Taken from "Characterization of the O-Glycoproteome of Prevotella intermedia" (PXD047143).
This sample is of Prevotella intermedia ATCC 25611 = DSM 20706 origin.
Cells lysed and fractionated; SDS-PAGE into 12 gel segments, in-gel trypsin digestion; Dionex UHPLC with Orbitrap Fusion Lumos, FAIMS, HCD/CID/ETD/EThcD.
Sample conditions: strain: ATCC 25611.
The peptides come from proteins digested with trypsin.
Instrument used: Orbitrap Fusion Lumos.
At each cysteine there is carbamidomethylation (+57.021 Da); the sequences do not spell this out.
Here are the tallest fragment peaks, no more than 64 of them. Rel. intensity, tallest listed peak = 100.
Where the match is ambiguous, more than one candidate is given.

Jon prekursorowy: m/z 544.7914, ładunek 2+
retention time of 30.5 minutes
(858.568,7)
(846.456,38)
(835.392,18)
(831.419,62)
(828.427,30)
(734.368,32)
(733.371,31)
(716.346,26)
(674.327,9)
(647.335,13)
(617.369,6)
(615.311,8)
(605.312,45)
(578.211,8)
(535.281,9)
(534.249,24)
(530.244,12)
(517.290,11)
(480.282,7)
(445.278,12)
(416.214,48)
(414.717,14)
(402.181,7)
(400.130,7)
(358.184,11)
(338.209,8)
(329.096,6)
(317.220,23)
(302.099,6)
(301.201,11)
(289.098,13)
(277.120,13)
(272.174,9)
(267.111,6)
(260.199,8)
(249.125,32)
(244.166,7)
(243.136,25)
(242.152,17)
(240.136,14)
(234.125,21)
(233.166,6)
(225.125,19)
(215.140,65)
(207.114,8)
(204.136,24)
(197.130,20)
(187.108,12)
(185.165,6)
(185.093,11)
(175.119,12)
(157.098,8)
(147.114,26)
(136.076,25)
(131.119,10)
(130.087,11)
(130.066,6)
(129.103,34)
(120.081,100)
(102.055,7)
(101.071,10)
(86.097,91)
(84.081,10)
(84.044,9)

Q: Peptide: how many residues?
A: 10 residues.

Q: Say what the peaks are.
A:
147.114 → y1
204.136 → y2
317.220 → y3
445.278 → y5
605.312 → y6
733.371 → y7
846.456 → y8
243.136 → b2
129.103 → y1-H2O
130.087 → y1-NH3
187.108 → y2-NH3
716.346 → y7-NH3
225.125 → b2-H2O
338.209 → b3-H2O
102.055 → a1
215.140 → a2
242.152 → int GAI
289.098 → int CGA
402.181 → int LQC
84.044 → imm(E-H2O)
84.081 → imm(K-NH3)
86.097 → imm(L/I)
101.071 → imm(Q)

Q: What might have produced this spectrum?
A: EILQCGAIGK
Reliability: 0.99

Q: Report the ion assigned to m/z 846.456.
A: At m/z 846.456 the ion is y8, which denotes the last 8 residues (LQCGAIGK), charge 1+.